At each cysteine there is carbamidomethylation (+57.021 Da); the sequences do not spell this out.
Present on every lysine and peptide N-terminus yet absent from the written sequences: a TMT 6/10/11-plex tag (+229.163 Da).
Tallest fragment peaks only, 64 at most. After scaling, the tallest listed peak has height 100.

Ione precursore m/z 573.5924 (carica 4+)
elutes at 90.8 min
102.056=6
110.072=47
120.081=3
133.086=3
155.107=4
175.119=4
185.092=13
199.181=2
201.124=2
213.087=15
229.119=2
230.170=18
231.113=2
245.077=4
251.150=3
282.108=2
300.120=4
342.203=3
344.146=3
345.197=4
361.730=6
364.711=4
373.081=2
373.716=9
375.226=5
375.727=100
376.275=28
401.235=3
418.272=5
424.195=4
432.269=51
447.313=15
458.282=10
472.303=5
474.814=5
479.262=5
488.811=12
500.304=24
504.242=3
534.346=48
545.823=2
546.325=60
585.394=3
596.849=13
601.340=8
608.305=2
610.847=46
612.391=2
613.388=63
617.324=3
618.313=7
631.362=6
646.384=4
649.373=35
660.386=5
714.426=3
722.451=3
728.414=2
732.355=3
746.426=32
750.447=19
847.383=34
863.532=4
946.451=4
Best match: NGVIHLIDEVLIPDSAK
Confidence in the match: 99%
Modifications: only the fixed ones | Formula: C98[13C]8H177N23[15N]2O30 | Intensity explained: 82% | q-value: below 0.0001 | Protein: Periostin (Postn, Q62009) | Position in protein: 357-373 | Observed mass: 2290.340 Da
Peak annotations: 102.056 is E immonium | 110.072 is H immonium | 185.092 is internal-PD-CO | 201.124 is internal-ID-CO | 213.087 is internal-PD | 229.119 is internal-ID | 230.170 is cleaved tag | 245.077 is internal-DE | 251.150 is internal-IH | 282.108 is internal-PDS-H2O | 300.120 is internal-PDS | 342.203 is internal-LID | 344.146 is internal-DEV | 364.711 is y5-H2O++ | 373.716 is y5++ | 375.727 is b5++ | 376.275 is y1 | 401.235 is b2 | 432.269 is b6++ | 447.313 is y2 | 479.262 is internal-HLID | 488.811 is b7++ | 500.304 is b3 | 534.346 is y3 | 546.325 is b8++ | 585.394 is a4 | 610.847 is b9++ | 613.388 is b4 | 631.362 is y4-H2O | 649.373 is y4 | 660.386 is b10++ | 722.451 is a5 | 728.414 is y5-H2O | 746.426 is y5 | 750.447 is b5 | 863.532 is b6

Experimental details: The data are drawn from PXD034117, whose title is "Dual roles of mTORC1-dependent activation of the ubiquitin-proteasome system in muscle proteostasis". Biological source: Mus musculus. Recorded for this sample: material: skeletal muscle. The protease used was trypsin. Acquisition instrument: Q Exactive HF.